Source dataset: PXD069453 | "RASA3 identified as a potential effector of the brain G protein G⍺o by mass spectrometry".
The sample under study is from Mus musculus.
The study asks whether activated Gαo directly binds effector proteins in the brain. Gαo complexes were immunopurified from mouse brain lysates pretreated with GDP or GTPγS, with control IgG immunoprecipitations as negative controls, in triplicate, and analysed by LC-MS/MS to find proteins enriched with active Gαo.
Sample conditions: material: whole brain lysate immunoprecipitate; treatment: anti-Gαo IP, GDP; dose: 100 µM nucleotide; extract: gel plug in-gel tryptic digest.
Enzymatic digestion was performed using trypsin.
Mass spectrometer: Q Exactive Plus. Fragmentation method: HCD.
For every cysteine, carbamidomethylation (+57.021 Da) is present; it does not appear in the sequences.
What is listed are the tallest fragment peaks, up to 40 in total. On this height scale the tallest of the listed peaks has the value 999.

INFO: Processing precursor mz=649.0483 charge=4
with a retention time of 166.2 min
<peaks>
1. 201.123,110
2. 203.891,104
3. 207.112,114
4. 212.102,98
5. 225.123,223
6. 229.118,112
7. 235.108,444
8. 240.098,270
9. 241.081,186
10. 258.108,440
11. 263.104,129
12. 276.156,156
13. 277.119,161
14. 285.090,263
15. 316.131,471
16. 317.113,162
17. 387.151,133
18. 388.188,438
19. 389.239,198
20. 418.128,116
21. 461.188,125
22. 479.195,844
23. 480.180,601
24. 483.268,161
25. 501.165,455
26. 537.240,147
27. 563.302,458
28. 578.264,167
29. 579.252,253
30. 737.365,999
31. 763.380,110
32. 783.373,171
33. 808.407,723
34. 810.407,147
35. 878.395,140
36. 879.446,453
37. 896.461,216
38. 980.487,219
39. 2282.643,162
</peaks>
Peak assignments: no assignments
Possible sequences: not identified
Observed mass: 2592.164 Da